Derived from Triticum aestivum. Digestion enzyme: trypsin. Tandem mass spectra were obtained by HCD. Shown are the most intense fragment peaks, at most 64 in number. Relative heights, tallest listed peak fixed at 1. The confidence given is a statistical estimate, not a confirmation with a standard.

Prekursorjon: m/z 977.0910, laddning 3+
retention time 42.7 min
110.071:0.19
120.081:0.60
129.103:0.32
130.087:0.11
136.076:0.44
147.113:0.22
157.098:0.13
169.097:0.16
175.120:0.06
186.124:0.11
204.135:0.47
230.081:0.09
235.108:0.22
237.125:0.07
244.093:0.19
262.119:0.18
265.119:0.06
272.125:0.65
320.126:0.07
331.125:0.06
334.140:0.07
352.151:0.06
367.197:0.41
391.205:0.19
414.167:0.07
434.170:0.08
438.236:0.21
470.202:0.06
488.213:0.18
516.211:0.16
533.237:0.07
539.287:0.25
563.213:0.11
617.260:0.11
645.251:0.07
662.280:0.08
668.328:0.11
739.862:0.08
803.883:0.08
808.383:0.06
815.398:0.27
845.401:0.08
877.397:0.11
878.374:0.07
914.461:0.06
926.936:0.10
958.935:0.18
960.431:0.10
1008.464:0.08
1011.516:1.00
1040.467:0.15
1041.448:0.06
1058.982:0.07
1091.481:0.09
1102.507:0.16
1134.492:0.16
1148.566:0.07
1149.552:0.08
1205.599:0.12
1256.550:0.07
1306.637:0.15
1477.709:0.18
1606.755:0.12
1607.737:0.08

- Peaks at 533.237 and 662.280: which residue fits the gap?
  Taking the difference yields 129.043, in agreement with glutamate (E), residue mass 129.043.

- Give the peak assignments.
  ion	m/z
y1	147.113
y2	204.135
y3	367.197
y4	438.236
y5	539.287
y6	668.328
y7	815.398
y8	914.461
y9	1011.516
y10	1148.566
y11	1205.599
y12	1306.637
y14	1477.709
y15	1606.755
y15(2+)	803.883
y16(2+)	877.397
y17(2+)	958.935
y18(2+)	1040.467
y20(2+)	1134.492
b2	157.098
b3	272.125
b5	533.237
b6	662.280
y1-NH3	130.087
y2-H2O	186.124
y16-CH4SO(2+)	845.401
y17-CH4SO(2+)	926.936
y18-CH4SO(2+)	1008.464
y20-CH4SO(2+)	1102.507
b5-NH3	516.211
b6-NH3	645.251
a2	129.103
internal-AY	235.108
internal-TY-CO	237.125
internal-NE	244.093
internal-FN	262.119
internal-TY	265.119
internal-GDF	320.126
internal-NES	331.125
internal-STY-H2O	334.140
internal-STY	352.151
internal-GDFN	434.170
imm. H	110.071
imm. F	120.081
imm. Y	136.076

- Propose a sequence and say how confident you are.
  VGDFNESTYYM(+15.99)EGNTGHPVFETAYGK
How sure: near certain, 99%

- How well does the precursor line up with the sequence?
  Calculated m/z: 977.0922; error: -1.3 ppm.